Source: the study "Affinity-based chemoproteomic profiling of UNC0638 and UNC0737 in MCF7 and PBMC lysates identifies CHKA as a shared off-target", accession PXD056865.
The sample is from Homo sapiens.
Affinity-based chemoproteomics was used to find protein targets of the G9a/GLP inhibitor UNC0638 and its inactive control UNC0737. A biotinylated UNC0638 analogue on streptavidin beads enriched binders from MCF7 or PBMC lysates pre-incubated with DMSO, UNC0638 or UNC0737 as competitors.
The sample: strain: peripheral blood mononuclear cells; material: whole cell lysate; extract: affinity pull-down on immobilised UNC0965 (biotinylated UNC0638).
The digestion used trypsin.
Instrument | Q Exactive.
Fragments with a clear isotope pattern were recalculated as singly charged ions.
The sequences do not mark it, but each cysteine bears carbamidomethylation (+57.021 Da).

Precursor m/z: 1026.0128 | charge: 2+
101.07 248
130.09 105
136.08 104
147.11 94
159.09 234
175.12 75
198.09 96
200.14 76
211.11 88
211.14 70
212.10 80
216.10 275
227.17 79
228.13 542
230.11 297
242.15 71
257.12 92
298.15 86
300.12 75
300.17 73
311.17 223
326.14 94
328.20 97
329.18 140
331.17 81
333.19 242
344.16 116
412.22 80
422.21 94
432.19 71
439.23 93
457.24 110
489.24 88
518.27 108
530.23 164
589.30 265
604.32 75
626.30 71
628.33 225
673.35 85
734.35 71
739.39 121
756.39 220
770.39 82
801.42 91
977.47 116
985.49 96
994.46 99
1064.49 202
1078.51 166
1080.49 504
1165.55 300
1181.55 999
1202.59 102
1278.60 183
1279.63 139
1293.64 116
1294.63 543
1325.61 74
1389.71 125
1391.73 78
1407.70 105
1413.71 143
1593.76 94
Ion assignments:
imm(Q): 101.07
y1-NH3: 130.09
y1: 147.11
a2: 200.14
b2: 228.13
b3-H2O: 311.17
b3: 329.18
b9: 985.49
y10: 1279.63
y11: 1407.70
Possible identities:
1) (carb)-LATLSDQVNRRDFESEK 40%
2) other 60%
Observed mass: 2050.011 Da